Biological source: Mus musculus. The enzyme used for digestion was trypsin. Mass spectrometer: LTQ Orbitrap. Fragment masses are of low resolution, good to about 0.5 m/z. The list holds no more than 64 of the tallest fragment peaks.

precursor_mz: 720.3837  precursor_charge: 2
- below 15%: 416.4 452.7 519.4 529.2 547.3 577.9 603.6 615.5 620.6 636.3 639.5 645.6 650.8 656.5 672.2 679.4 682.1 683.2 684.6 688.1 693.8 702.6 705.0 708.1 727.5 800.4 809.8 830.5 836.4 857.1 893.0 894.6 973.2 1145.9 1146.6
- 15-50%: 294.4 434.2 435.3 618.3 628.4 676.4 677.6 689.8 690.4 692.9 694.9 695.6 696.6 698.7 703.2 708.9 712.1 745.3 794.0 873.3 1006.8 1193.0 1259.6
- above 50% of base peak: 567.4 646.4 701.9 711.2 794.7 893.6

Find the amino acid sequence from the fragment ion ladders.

The precursor ion (m/z 720.3837, charge 2+) has a neutral mass of 1438.753 Da.

y-ion series, C-terminus onward, starting at 19.018 (water plus a proton):
y2 294.4: +275.4 = a gap that may be C(+57.02) + D, or F + K/Q, or K/Q + M(+15.99) (this step gives no order)
y4 567.4: +273.0 = a gap that may be C(+57.02) + L/I, or S + W (this step gives no order)
y5 695.6: +128.2 = K/Q
y6 794.7: +99.1 = V
y7 893.6: +98.9 = V
y8 1006.8: +113.2 = L/I
y9 1193.0: +186.2 = W
Beyond the last y ion, up to the whole peptide (MH+): 246.8 = a gap that may be C(+57.02) + S (this step gives no order)

b series read N-terminus first; origin at a proton (1.007):
b? 434.2: +433.2 = an unassigned stretch
b? 547.3: +113.1 = L/I
b? 646.4: +99.1 = V
b? 745.3: +98.9 = V
b? 873.3: +128.0 = K/Q
b? 1146.6: +273.3 = a gap that may be C(+57.02) + L/I, or S + W (this step gives no order)
b? 1259.6: +113.0 = L/I
Mass difference, last b ion to MH+ minus H2O: 162.1 = an unassigned stretch

Reading, N- to C-terminus: [246.8 Da]WLVV(K/Q)[273.3 Da]L[162.1 Da] (unresolved stretches are given as masses). Mass does not tell L from I, so L stands for either.

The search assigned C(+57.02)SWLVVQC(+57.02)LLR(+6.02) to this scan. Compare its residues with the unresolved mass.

- C(+57.02)S: calculated 247.063, observed 246.8
- C(+57.02)L: calculated 273.115, observed 273.3
- R(+6.02): calculated 162.121, observed 162.1
The whole peptide comes to 1438.752 Da, against 1438.753 measured.

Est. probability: 99%
Fragment ions: y6 (794.7); y7 (893.6); y4 (567.4); b5 (646.4); p-H2O^2 (711.2); y5 (695.6); b10 (1259.6); y8 (1006.8); b7 (873.3); b3 (434.2); y5 13C (696.6); b6 (745.3); b5-H2O (628.4); y9 (1193.0); y2 (294.4); b4-H2O (529.2); b4 (547.3); b9 (1146.6); a4 (519.4); b6-H2O (727.5); y7 13C (894.6)